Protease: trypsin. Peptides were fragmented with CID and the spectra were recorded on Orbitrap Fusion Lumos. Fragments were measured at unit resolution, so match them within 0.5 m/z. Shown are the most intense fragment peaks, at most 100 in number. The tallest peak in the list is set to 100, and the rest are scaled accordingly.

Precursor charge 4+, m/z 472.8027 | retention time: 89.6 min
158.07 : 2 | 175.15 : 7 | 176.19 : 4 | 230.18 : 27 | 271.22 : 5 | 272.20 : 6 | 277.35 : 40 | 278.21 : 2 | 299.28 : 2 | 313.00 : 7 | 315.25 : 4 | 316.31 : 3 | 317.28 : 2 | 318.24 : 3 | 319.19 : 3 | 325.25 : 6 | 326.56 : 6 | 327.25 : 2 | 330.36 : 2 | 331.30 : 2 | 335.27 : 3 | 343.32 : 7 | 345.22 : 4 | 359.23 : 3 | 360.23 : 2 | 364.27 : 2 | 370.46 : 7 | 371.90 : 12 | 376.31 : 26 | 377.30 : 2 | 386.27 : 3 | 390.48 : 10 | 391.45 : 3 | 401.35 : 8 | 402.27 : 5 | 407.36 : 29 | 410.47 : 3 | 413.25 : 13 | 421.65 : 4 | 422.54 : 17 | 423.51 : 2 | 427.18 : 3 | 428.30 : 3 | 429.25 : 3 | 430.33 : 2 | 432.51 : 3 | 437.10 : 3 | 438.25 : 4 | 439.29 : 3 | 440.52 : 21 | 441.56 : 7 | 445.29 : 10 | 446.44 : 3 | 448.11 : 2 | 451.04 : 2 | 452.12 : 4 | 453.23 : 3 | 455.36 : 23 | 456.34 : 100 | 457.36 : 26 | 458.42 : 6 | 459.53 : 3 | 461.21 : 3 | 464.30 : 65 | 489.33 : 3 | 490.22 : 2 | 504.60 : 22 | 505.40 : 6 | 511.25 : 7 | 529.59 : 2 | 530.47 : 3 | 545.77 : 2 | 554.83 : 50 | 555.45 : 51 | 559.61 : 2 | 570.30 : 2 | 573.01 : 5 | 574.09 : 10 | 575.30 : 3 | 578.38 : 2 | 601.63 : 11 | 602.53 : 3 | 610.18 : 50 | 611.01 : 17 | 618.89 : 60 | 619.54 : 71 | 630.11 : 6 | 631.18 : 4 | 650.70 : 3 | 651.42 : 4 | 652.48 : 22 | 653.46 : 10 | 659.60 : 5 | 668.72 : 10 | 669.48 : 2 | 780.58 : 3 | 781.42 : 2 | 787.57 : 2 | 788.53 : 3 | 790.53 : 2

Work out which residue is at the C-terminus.
Lysine [K].

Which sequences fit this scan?
  [TMT6plex]-LIPVQTQHPIRK[TMT6plex] (0.99)

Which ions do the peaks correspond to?
b2 456.34, y8^2 618.89, y7^2 554.83, b3^2 277.35, b2 isotope 457.36, y1 376.31, y6^2 504.60, b4 652.48, y8^3 413.25, y4^2 371.90, b8^2 574.09, b4 isotope 653.46, y9^2 668.72, b1 343.32, b5 780.58, y1 isotope 377.30

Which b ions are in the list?
b1, b2, b3, b4, b5 and b8.

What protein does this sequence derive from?
Glucose-6-phosphate isomerase (Gpi, P06745), residues 407 to 418; the same sequence is also encoded elsewhere (other genes: 1).

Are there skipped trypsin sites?
Count: 1. Location: after R11.

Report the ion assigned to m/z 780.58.
m/z 780.58 corresponds to b5, i.e. the first 5 residues (LIPVQ), charge 1+.